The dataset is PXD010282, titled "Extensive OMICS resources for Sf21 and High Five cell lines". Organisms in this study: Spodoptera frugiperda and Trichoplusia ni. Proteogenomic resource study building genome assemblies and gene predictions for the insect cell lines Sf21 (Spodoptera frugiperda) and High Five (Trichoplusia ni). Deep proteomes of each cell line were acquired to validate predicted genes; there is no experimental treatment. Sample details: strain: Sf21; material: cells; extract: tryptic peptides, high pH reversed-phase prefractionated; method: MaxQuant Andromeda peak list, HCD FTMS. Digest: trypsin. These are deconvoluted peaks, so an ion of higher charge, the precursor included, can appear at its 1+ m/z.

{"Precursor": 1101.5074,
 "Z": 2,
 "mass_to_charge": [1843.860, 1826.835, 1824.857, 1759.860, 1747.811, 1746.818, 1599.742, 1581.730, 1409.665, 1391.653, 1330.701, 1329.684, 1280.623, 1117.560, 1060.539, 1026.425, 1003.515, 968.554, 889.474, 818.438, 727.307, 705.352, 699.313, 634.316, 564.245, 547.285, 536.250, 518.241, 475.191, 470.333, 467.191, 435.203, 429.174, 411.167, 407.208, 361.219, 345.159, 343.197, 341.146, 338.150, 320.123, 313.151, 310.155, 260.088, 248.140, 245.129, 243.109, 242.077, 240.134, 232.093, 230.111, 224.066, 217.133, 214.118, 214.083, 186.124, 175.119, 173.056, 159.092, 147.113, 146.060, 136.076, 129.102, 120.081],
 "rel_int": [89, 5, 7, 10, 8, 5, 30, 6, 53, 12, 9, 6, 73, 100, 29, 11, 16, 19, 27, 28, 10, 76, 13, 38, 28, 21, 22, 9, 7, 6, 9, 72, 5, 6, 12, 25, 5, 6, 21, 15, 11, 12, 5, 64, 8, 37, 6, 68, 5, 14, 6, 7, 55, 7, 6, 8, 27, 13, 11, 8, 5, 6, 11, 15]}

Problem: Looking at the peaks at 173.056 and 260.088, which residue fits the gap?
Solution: gap=87.032; residue=serine (S); residue mass=87.032

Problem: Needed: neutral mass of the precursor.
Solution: 2201.000 Da, from (m/z − 1.00728) × 2.

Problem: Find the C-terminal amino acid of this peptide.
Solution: R, arginine.

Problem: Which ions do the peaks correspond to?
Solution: 175.119 -> y1 | 361.219 -> y3 | 547.285 -> y5 | 634.316 -> y6 | 705.352 -> y7 | 818.438 -> y8 | 889.474 -> y9 | 1003.515 -> y10 | 1060.539 -> y11 | 1117.560 -> y12 | 1280.623 -> y13 | 1409.665 -> y14 | 1599.742 -> y15 | 1746.818 -> y16 | 1843.860 -> y17 | 173.056 -> b2 | 260.088 -> b3 | 1391.653 -> y14-H2O | 1581.730 -> y15-H2O | 1826.835 -> y17-NH3 | 242.077 -> b3-H2O | 341.146 -> b4-H2O | 232.093 -> a3 | 217.133 -> int. PF-CO | 243.109 -> int. GNA | 245.129 -> int. PF | 310.155 -> int. FW[Trp->Kynurenin]-CO | 320.123 -> int. W[Trp->Kynurenin]E | 338.150 -> int. FW[Trp->Kynurenin] | 343.197 -> int. AIAS | 435.203 -> int. PFW[Trp->Kynurenin] | 467.191 -> int. FW[Trp->Kynurenin]E | 564.245 -> int. PFW[Trp->Kynurenin]E | 727.307 -> int. PFW[Trp->Kynurenin]EY | 120.081 -> immonium F | 136.076 -> immonium Y | 159.092 -> immonium W | 1747.811 -> y16 isotope

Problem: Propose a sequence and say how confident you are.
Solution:
1. DGSVPFW[Trp->Kynurenin]EYGGNAIASGESVR [highly likely, 90%]

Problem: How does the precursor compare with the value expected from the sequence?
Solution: Theoretical m/z 1101.5085; mass error -1.0 ppm.